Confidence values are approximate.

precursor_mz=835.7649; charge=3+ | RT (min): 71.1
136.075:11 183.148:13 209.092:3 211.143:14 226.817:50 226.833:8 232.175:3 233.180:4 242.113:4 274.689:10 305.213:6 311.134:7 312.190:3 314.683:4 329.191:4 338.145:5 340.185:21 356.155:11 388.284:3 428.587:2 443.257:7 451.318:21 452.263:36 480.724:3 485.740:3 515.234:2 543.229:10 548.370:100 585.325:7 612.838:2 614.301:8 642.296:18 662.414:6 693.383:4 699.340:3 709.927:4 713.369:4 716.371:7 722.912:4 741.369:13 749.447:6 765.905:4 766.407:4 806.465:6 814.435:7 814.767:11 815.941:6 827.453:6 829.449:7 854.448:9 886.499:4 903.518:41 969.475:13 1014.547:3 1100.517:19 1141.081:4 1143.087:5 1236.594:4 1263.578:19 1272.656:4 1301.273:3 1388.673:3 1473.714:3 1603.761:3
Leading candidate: GQYGHVVIDMYPLEPGSNPK(+304.21)
Confidence in the match: 0.99
PTMs: a TMTpro tag on K20 | Precursor mass error: +1.4 ppm | Matched intensity: 68% | Bonds covered: 14 of 19 | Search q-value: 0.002 | Residues the ladder does not order: G1-H5, P12-L13
Explained peaks:
136.075 11 imm Y
183.148 13 int PL-CO
209.092 3 ?
211.143 14 int PL
226.817 50 ?
226.833 8 ?
232.175 3 ?
233.180 4 ?
242.113 4 int PGS
274.689 10 y(2)²⁺
305.213 6 tag ion
311.134 7 ?
312.190 3 ?
314.683 4 ?
329.191 4 ?
338.145 5 ?
340.185 21 int PLE
356.155 11 int PGSN
388.284 3 ?
428.587 2 ?
443.257 7 y(6)-H2O²⁺
451.318 21 y(1)
452.263 36 y(6)²⁺
480.724 3 ?
485.740 3 ?
515.234 2 a(5)
543.229 10 b(5)
548.370 100 y(2)
585.325 7 ?
612.838 2 ?
614.301 8 a(6)
642.296 18 b(6)
662.414 6 y(3)
693.383 4 ?
699.340 3 ?
709.927 4 ?
713.369 4 a(7)
716.371 7 ?
722.912 4 ?
741.369 13 b(7)
749.447 6 y(4)
765.905 4 ?
766.407 4 ?
806.465 6 y(5)
814.435 7 ?
814.767 11 ?
815.941 6 ?
827.453 6 ?
829.449 7 ?
854.448 9 b(8)
886.499 4 y(6)-NH3
903.518 41 y(6)
969.475 13 b(9)
1014.547 3 y(7)-H2O
1100.517 19 b(10)
1141.081 4 ?
1143.087 5 ?
1236.594 4 ?
1263.578 19 b(11)
1272.656 4 ?
1301.273 3 ?
1388.673 3 ?
1473.714 3 b(13)
1603.761 3 ?

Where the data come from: Digestion: trypsin. These spectra were measured on Orbitrap Fusion Lumos.